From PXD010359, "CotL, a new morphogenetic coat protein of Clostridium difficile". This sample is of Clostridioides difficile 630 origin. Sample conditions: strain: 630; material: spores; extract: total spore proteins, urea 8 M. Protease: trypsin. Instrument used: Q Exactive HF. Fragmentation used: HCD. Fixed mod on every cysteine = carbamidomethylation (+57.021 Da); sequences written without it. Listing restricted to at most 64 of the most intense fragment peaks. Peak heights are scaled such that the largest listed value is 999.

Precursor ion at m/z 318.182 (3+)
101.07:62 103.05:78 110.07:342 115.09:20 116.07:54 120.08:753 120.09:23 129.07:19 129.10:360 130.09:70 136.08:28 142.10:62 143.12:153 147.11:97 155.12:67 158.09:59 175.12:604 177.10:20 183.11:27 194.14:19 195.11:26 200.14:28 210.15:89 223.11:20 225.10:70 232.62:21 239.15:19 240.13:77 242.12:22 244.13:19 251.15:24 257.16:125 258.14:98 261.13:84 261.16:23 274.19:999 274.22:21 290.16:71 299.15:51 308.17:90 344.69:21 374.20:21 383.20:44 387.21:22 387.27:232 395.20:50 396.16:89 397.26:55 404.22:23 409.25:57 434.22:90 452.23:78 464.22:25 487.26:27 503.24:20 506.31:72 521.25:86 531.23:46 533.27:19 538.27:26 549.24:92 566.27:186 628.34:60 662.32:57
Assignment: GIHSGNIVR
Chance of being right: 99%
Could also be: none
Molecular formula: C40H69N15O12
Monoisotopic mass: 951.5250 Da
Cleavages seen: 6 of 8
Protein match: Alanine--tRNA ligase (alaS, Q18BE7)
Organism: Clostridioides difficile
Measured neutral mass: 951.524 Da
Residues the ladder does not order: G1-H3
Assignments: 110.07 immonium H | 143.12 a2 | 158.09 y1-NH3 | 175.12 y1 | 194.14 y3++ | 225.10 int(HS) | 251.15 int(IH) | 257.16 y2-NH3 | 274.19 y2 | 290.16 b3-H2O | 308.17 b3 | 383.20 y7-NH3++ | 387.27 y3 | 395.20 b4 | 396.16 int(HSGN) | 434.22 b5-H2O | 452.23 b5 | 549.24 b6-NH3 | 566.27 b6 | 628.34 y6-NH3 | 662.32 b7-NH3